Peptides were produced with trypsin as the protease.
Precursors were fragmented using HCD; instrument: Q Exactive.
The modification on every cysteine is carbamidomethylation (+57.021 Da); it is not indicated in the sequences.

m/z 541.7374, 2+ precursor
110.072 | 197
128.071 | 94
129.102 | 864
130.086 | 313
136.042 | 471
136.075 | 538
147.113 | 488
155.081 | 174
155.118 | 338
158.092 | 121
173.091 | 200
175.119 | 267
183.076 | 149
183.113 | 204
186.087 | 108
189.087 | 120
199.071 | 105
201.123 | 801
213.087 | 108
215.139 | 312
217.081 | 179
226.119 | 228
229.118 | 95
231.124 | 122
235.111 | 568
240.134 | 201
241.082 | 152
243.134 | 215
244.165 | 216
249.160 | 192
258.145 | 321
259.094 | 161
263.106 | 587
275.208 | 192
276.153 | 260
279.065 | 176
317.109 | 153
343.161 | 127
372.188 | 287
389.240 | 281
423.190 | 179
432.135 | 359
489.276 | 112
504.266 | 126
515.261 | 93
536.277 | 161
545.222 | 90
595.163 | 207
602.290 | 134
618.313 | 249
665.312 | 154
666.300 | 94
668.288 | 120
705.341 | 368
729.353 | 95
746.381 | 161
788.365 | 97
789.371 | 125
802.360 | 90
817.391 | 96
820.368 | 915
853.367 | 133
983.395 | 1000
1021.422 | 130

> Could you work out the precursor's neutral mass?
1081.460 Da, calculated as (m/z − 1.00728) × 2.

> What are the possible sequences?
VM[+31.9898]DSNDLEK
Assignment confidence: fairly high, 90%

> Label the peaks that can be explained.
147.113 y1 +K, 276.153 y2 +E, 389.240 y3 +L, 504.266 y4 +D, 618.313 y5 +N, 705.341 y6 +S, 820.368 y7 +D, 983.395 y8 +M[+31.9898], 263.106 b2 +VM[+31.9898], 129.102 y1-H2O, 130.086 y1-NH3, 258.145 y2-H2O, 802.360 y7-H2O, 235.111 a2, 317.109 internal DSN, 343.161 internal NDL, 432.135 internal DSND

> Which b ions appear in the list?
b2.

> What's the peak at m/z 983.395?
m/z 983.395 is assigned as y8, that is, the last 8 residues (MDSNDLEK), charge 1+.

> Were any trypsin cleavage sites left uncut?
The peptide contains none.